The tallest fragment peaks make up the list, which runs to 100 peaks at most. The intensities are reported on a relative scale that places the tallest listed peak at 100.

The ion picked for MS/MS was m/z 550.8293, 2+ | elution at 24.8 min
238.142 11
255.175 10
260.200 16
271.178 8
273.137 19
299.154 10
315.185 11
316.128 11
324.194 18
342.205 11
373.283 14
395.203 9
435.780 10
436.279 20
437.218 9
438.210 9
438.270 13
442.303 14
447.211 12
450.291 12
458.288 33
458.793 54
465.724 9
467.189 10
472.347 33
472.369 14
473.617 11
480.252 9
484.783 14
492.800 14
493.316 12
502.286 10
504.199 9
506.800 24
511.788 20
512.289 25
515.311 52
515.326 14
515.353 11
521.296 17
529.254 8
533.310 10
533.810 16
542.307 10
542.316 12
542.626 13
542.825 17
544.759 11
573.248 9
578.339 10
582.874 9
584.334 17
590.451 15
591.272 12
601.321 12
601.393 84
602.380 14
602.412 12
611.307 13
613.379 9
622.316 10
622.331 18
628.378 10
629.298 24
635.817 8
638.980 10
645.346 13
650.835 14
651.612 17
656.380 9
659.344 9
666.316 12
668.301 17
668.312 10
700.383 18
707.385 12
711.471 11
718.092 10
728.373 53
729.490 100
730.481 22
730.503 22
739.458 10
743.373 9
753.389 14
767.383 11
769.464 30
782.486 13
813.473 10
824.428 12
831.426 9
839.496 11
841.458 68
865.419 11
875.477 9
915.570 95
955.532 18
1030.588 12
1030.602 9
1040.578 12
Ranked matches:
1. ANWKEVLLK - 99%
PTMs: none
Elemental formula: C52H85N13O13
Theoretical neutral mass: 1099.6390 Da
Precursor error: +4.6 ppm
Intensity explained: 39%
Bonds covered: 7 of 8
Protein: SEC14-like protein 2 (Sec14l2, Q99J08)
Location: 222-230
Observed mass: 1099.644 Da
Residues whose order the peaks leave open: L8-K9
Fragment ions:
  260.20 y2
  324.19 internal EVL-H2O
  342.21 internal EVL
  373.28 y3
  458.29 y7(2+)
  472.35 y4
  506.80 y8-NH3(2+)
  515.31 y8(2+)
  542.32 parent-NH3(2+)
  601.39 y5
  629.30 b5
  700.38 a6
  711.47 y6-H2O
  728.37 b6
  729.49 y6
  824.43 b7-NH3
  841.46 b7
  915.57 y7

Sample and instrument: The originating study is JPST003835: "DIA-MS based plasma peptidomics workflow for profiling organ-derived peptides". Derived from Mus musculus. Sample details: material: liver; extract: endogenous peptide extract. No protease was added before measurement. The spectra were recorded on timsTOF HT.